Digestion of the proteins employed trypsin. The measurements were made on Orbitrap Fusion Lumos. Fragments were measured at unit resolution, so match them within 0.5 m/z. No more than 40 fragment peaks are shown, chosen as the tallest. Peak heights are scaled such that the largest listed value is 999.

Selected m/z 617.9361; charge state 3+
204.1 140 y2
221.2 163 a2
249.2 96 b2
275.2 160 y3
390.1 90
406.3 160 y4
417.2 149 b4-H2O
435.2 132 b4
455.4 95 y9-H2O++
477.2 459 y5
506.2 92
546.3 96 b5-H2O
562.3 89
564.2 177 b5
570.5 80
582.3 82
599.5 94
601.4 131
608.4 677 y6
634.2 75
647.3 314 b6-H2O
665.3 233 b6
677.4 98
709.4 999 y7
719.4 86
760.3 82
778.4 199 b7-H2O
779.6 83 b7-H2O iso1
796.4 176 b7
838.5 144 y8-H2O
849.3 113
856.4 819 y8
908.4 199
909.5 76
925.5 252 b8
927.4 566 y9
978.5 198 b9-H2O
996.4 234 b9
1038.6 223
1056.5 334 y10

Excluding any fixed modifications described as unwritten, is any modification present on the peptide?
No, none to report.

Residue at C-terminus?
K, lysine.

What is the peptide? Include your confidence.
FTDAETMEAFTMAMAGK - 99%

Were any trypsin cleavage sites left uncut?
The peptide contains none.

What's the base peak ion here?
m/z 709.4 is labelled y7, which refers to the last 7 residues (TMAMAGK), charge 1+.

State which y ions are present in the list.
y2, y3, y4, y5, y6, y7, y8, y9 and y10.

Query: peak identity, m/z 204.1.
The identity of the m/z 204.1 peak is y2: the last 2 residues (GK), charge 1+.